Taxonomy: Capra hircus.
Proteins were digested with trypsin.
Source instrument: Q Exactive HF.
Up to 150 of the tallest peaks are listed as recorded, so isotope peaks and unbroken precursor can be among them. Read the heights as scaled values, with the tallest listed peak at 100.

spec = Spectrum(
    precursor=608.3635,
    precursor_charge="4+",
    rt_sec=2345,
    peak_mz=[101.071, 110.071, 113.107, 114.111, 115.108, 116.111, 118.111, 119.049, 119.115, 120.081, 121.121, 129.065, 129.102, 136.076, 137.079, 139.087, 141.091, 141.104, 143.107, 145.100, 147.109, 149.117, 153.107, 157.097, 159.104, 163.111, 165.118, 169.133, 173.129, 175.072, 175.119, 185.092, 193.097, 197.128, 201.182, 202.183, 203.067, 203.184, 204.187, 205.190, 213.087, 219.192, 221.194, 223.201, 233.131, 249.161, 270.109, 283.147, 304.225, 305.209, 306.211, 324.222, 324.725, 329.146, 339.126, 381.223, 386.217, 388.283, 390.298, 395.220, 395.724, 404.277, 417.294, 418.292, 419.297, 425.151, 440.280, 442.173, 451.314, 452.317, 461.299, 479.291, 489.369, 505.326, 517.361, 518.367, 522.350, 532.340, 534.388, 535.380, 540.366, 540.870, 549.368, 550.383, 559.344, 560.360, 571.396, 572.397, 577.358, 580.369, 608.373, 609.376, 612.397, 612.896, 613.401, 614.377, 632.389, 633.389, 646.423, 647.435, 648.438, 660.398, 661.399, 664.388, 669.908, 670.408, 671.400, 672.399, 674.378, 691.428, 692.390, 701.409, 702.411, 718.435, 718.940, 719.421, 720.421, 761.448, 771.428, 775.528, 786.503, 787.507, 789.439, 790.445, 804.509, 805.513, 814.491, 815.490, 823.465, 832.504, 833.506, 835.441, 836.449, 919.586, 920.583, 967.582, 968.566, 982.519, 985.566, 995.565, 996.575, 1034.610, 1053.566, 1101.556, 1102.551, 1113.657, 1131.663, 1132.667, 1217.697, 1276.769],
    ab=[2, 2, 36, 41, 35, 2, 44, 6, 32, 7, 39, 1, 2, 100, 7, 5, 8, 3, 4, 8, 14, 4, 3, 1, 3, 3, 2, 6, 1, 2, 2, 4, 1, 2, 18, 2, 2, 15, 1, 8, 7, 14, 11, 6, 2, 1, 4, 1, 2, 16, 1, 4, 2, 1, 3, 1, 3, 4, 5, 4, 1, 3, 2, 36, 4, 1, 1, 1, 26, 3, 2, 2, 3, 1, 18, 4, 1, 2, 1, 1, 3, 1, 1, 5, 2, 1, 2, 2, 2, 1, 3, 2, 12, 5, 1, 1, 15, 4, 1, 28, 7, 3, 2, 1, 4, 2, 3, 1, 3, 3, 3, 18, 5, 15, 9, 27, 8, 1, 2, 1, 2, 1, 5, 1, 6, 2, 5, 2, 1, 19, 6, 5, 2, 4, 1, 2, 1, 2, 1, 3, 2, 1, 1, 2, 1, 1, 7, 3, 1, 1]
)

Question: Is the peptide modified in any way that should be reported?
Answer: Yes, modified as follows: an iTRAQ 8-plex tag on the N-terminus, deamidation on N3, an iTRAQ 8-plex tag on K11 and an iTRAQ 8-plex tag on K14.

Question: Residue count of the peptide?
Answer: It has 14 residues.

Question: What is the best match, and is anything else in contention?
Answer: {"[+304.2054]-LVN[+0.9840]SLYPDGSK[+304.2054]PVK[+304.2054]": "very strong, 99%"}

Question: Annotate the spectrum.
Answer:
136.076 imm Y
118.111 reporter
114.111 reporter
121.121 reporter
113.107 reporter
418.292 b1+
115.108 reporter
119.115 reporter
647.435 y3+
719.421 b4+
451.314 y1+
832.504 b5+
517.361 b2+
701.409 b4-H2O+
305.209 cleaved tag
718.435 y8++
632.389 b3+
612.397 y6++
718.940 y8++ isotope
720.421 b4+ isotope
648.438 y3+ isotope
137.079 imm Y isotope
213.087 PD internal
804.509 a5+
833.506 b5+ isotope
169.133 PV-CO internal
814.491 b5-H2O+
550.383 y2+
702.411 b4-H2O+ isotope
612.896 y6++ isotope
390.298 a1+
789.439 PDGSK[+304.2054] internal
324.222 y3++
633.389 b3+ isotope
669.908 y7++
270.109 PDG internal
185.092 PD-CO internal
419.297 b1+ isotope
518.367 b2+ isotope
452.317 y1+ isotope
691.428 a4+
995.565 b6+
489.369 a2+
540.366 y4++
670.408 y7++ isotope
479.291 y8+++
559.344 GSK[+304.2054]-H2O internal
197.128 PV internal
175.072 N[+0.9840]S-CO internal
805.513 a5+ isotope
577.358 GSK[+304.2054] internal
203.067 N[+0.9840]S internal
815.490 b5-H2O+ isotope
116.111 reporter
996.575 b6+ isotope
324.725 y3++ isotope
614.377 b3-H2O+
613.401 y6++ 2nd isotope
790.445 PDGSK[+304.2054] internal isotope
306.211 cleaved tag isotope
540.870 y4++ isotope

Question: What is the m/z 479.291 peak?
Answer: The signal at m/z 479.291 is annotated y8+++: the last 8 residues (PDGSKPVK), charge 3+.

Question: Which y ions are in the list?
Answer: y1, y2, y3, y4, y6, y7 and y8.